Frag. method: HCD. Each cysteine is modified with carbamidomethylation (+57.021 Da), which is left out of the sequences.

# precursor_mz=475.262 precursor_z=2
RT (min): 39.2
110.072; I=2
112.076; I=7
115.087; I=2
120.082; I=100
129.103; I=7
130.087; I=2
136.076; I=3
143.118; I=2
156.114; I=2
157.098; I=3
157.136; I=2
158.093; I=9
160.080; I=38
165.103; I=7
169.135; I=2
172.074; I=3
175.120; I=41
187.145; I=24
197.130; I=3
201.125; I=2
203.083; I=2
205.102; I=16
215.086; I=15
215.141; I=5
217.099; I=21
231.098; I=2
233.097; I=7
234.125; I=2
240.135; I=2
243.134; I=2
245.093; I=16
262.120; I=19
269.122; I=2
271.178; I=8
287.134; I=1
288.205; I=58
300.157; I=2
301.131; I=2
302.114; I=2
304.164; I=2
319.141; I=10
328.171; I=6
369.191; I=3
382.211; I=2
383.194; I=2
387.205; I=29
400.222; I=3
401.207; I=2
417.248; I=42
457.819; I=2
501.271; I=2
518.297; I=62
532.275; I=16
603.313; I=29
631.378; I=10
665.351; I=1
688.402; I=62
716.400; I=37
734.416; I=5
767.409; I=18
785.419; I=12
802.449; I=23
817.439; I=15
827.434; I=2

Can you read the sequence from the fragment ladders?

Precursor: m/z 475.262; charge: 2+; neutral mass: 948.509 Da.

Here is the y series, read from the C-terminus and starting from water plus a proton (19.018):
y1 175.120: +156.102 = R
y2 288.205: +113.085 = L/I
y3 417.248: +129.043 = E
y4 518.297: +101.049 = T
y5 631.378: +113.081 = L/I
y6 688.402: +57.024 = G
y7 802.449: +114.047 = N
From: last y ion; to: whole peptide (MH+); difference: 147.07 = F

Take a proton (1.007) as the start and read the b series from the N-terminus:
b2 262.120: +261.113 = perhaps F + N (order unknown)
b3 319.141: +57.021 = G

The matching peptide is FNGLTELR; 948.503 Da is its calculated mass. Note that the steps do not separate L from I.

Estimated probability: 0.99
Fragment ions:
- 175.120: y1
- 288.205: y2
- 417.248: y3
- 518.297: y4
- 631.378: y5
- 688.402: y6
- 802.449: y7
- 262.120: b2
- 319.141: b3
- 158.093: y1-NH3
- 271.178: y2-NH3
- 400.222: y3-NH3
- 501.271: y4-NH3
- 785.419: y7-NH3
- 245.093: b2-NH3
- 301.131: b3-H2O
- 302.114: b3-NH3
- 234.125: a2
- 172.074: int NG
- 187.145: int LT-CO
- 197.130: int LT-H2O
- 215.141: int LT
- 231.098: int TE
- 243.134: int EL
- 401.207: int GLTE
- 120.082: immonium F